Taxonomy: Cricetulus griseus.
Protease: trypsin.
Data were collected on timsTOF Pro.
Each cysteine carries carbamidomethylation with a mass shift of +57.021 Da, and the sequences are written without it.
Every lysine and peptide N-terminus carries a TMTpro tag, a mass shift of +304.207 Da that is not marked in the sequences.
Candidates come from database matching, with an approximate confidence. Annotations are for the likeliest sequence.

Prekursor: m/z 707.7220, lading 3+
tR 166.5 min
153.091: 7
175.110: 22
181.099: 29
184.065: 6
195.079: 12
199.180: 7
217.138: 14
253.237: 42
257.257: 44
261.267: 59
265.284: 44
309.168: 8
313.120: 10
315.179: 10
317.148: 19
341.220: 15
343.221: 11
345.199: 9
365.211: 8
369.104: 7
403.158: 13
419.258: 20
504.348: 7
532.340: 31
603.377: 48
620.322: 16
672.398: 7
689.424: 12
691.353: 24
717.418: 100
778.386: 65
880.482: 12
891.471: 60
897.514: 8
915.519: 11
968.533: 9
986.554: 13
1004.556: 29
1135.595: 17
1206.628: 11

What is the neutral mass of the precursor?
First m/z − 1.00728, then × 3: 2120.144 Da.

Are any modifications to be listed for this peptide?
No modification to report.

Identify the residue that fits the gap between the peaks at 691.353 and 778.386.
The gap equals 87.033 and corresponds to serine (S), which has a residue mass of 87.032.

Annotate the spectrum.
620.32 (y5) | 691.35 (y6 +A) | 778.39 (y7 +S) | 891.47 (y8 +L) | 1004.56 (y9 +L) | 1135.60 (y10 +M) | 1206.63 (y11 +A) | 419.26 (b1 +N) | 532.34 (b2 +I) | 603.38 (b3 +A) | 717.42 (b4 +N) | 915.52 (b6 +PT) | 986.55 (b7 +A) | 897.51 (b6-H2O) | 504.35 (a2) | 689.42 (a4)

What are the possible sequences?
NIANPTAMLLSASNMLR (confidence 0.99)